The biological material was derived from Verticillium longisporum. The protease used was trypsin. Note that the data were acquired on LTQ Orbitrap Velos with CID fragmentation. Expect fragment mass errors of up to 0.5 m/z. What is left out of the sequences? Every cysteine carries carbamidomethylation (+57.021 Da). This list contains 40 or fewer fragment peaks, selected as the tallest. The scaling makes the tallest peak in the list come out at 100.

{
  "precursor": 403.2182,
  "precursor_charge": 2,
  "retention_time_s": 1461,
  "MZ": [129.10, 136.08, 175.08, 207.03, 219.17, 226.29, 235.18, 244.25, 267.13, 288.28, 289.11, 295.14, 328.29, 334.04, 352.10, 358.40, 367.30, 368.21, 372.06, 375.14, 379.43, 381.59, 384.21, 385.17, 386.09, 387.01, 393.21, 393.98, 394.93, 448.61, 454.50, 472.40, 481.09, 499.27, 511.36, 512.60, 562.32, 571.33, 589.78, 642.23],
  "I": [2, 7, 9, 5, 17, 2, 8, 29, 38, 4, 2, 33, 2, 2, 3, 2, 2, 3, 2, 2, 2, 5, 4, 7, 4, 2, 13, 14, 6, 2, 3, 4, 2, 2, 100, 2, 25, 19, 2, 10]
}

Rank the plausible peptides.
YMGPLPK
Confidence in the match: 0.95
Could also be: none in contention

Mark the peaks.
y2-H2O	226.29
y2	244.25
a2	267.13
b2	295.14
b3-H2O	334.04
b3	352.10
y4	454.50
y5	511.36
b5	562.32
y6	642.23

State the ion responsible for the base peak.
The peak at m/z 511.36 is assigned to y5, which represents the last 5 residues (GPLPK), charge 1+.

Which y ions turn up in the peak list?
y2, y4, y5 and y6.